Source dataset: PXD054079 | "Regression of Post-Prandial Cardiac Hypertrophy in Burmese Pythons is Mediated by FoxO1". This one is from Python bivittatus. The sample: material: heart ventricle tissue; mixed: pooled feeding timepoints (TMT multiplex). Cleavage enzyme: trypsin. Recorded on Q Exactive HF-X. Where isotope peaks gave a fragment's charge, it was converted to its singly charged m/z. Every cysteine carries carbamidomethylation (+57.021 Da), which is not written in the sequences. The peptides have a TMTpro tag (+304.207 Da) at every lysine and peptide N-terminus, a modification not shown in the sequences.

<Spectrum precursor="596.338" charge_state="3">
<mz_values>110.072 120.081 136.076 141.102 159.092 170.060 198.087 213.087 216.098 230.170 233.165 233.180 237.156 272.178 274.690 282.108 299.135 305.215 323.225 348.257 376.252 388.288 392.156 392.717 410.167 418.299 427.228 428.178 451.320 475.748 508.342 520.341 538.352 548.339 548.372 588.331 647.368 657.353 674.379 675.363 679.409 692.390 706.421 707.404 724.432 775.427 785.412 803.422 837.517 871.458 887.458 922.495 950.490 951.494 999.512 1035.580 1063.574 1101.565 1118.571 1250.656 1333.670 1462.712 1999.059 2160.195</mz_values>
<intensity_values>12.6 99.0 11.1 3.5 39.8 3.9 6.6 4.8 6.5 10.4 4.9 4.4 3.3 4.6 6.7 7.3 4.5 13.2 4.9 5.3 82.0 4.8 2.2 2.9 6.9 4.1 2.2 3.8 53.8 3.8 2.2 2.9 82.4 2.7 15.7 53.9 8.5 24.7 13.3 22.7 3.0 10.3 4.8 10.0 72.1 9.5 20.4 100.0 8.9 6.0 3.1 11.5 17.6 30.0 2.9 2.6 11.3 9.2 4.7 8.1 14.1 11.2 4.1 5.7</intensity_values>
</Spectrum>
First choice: APDSQFIWSK, 99%
Modifications: only the fixed ones
Bonds covered: 8 of 9
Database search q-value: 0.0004
Species: Python bivittatus
Measured neutral mass: 1785.992 Da
Order not shown by the fragments: P2-D3
Annotation:
ion	m/z
y1	451.32
y2	538.35
y3	724.43
y4	837.52
b1	376.25
b3	588.33
b4	675.36
b5	803.42
b6	950.49
b7	1063.57
y2-H2O	520.34
y3-H2O	706.42
y3-NH3	707.40
b4-H2O	657.35
b5-H2O	785.41
a1	348.26
a4	647.37
a5	775.43
a6	922.50
a7	1035.58
SQ-H2O internal	198.09
PD internal	213.09
SQ internal	216.10
PDSQ internal	428.18
imm F	120.08
imm W	159.09
whole tag	305.22